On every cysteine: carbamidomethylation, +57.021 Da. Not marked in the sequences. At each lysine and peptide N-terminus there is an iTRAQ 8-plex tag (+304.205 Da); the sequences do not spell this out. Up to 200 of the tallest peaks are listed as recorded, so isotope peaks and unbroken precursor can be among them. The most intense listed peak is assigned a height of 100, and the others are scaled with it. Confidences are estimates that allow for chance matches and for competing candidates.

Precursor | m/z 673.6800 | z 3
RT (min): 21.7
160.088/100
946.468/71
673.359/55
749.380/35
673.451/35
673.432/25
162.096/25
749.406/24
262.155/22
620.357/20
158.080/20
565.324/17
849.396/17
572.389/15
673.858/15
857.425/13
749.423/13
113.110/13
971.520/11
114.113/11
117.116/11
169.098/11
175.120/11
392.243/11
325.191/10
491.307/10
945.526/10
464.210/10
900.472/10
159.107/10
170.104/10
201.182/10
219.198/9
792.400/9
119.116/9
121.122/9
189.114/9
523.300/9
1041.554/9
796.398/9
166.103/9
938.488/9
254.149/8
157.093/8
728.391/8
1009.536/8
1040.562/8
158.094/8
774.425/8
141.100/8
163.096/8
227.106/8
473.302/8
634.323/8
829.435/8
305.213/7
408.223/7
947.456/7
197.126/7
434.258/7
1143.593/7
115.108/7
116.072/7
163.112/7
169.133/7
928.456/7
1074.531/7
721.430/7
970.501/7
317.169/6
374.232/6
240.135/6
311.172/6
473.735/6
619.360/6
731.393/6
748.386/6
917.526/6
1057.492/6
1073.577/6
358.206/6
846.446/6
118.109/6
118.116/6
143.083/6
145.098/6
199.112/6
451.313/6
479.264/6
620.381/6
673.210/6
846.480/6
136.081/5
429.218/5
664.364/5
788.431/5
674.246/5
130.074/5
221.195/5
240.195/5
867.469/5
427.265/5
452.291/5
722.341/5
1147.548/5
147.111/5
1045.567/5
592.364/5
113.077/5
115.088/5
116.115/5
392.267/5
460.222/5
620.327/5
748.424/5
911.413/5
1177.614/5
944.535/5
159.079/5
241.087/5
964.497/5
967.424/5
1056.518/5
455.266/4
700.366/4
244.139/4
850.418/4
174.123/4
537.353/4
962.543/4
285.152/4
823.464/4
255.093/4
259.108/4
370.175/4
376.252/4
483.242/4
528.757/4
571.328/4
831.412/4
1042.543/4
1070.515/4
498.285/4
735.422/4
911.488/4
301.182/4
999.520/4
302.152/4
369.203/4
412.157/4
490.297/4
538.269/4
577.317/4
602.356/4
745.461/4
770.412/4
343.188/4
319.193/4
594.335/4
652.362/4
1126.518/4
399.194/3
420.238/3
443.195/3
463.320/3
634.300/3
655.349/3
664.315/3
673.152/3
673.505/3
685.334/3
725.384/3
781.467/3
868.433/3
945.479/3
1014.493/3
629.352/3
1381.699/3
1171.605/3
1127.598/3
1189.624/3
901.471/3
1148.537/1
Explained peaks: 175.120 -> y1, 262.155 -> y2, 464.210 -> y4, 634.323 -> y6, 792.400 -> y8, 849.396 -> y9, 946.468 -> y10, 473.735 -> y10^2, 1074.531 -> y11, 392.243 -> b1, 491.307 -> b2, 620.357 -> b3, 749.406 -> b4, 846.446 -> b5, 945.526 -> b6, 1073.577 -> b7, 244.139 -> y2-H2O, 831.412 -> y9-H2O, 928.456 -> y10-H2O, 1056.518 -> y11-H2O, 1057.492 -> y11-NH3, 528.757 -> y11-H2O^2, 1381.699 -> y14-H2O, 473.302 -> b2-H2O, 602.356 -> b3-H2O, 731.393 -> b4-H2O, 463.320 -> a2, 592.364 -> a3, 917.526 -> a6, 325.191 -> int PVQ, 370.175 -> int PGGTG, 479.264 -> int PVQPG, 305.213 -> tag ion, 113.110 -> reporter ion, 114.113 -> reporter ion, 115.108 -> reporter ion, 116.115 -> reporter ion, 117.116 -> reporter ion, 118.109 -> reporter ion, 118.116 -> reporter ion, 119.116 -> reporter ion, 121.122 -> reporter ion
Ranking:
#1 SVEEPVQPGGTGLSDSR, 99%
Elemental formula: C77[13C]7H139N24[15N]O32
Monoisotopic mass: 2018.0223 Da
Mass error: -2.1 ppm
Intensity explained: 28%
Backbone bonds with an ion: 13 of 16
Source protein: Kinesin light chain (Klc2, Q91YS4)
Observed mass: 2018.018 Da
Order not fixed by the main ion series: G10-T11, G12-L13, S14-D15

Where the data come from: Biological source: Mus musculus. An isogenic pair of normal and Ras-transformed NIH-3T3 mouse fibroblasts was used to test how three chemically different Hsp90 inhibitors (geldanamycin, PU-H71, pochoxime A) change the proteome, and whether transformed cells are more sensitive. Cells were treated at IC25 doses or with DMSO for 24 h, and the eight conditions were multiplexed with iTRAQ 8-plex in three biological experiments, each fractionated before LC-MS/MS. Sample conditions: material: cultured fibroblast cells; time: 24 h treatment; medium: DMEM with 10% fetal bovine serum; mixed in run: normal NIH-3T3 and Ras-transformed NIH-3T3 cells treated with vehicle (DMSO), geldanamycin, PU-H71 or pochoxime A. The protease used was trypsin. Recorded on TripleTOF 5600.